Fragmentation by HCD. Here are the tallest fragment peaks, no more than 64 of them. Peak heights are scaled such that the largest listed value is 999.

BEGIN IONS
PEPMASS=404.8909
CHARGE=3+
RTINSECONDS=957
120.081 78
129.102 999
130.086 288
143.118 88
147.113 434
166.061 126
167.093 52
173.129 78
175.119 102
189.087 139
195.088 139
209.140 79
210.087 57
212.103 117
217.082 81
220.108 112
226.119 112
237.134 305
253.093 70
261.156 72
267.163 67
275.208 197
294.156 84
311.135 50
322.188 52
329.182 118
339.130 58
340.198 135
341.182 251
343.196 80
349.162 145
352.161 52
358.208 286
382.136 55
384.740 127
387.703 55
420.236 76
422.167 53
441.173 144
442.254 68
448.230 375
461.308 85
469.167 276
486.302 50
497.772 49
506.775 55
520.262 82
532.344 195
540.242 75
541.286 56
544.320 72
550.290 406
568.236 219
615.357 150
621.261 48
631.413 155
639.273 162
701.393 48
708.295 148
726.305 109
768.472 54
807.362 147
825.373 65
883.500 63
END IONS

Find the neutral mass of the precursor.
From (m/z − 1.00728) × 3 we get 1211.651 Da.

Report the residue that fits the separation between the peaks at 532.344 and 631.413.
The gap is 99.069, which matches valine (V), residue mass 99.068.

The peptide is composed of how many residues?
Residue count: 11.

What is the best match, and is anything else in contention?
ISEDHVASVKK
Est. probability: 0.99

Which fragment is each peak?
  147.113 y1
  275.208 y2
  461.308 y4
  532.344 y5
  631.413 y6
  768.472 y7
  384.740 y7 2+
  883.500 y8
  442.254 y8 2+
  506.775 y9 2+
  550.290 y10 2+
  129.102 y1-H2O
  130.086 y1-NH3
  497.772 y9-H2O 2+
  541.286 y10-H2O 2+
  173.129 a2
  352.161 internal DHV
  382.136 internal EDH
  469.167 internal SEDH

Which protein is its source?
Echinoderm microtubule-associated protein-like 4 (EML4, Q9HC35), residues 54 to 64.